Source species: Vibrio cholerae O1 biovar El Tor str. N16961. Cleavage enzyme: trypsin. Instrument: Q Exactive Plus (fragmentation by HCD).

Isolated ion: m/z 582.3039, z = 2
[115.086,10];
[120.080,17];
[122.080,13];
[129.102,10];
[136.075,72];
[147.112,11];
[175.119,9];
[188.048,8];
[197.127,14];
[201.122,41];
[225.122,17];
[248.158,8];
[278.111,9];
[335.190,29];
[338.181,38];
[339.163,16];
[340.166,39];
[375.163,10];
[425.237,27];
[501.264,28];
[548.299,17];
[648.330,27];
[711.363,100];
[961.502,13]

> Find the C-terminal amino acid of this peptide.
Lysine, written K.

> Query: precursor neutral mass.
1162.593 Da, i.e. (m/z − 1.00728) × 2.

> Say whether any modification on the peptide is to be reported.
Yes. To be listed: cyclisation to pyroglutamate on the N-terminus.

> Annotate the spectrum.
- y1, 147.112
- y2, 248.158
- y3, 335.190
- y5, 548.299
- y6, 711.363
- b2, 225.122
- y1-H2O, 129.102
- a2, 197.127
- int. YN, 278.111
- Imm-Y, 136.075

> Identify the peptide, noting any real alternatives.
1. [Gln->pyro-Glu]-QLDIYNVSTK [0.90]

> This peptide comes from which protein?
Protein-L-isoaspartate O-methyltransferase (pcm, Q9KUI8), residues 119 to 128.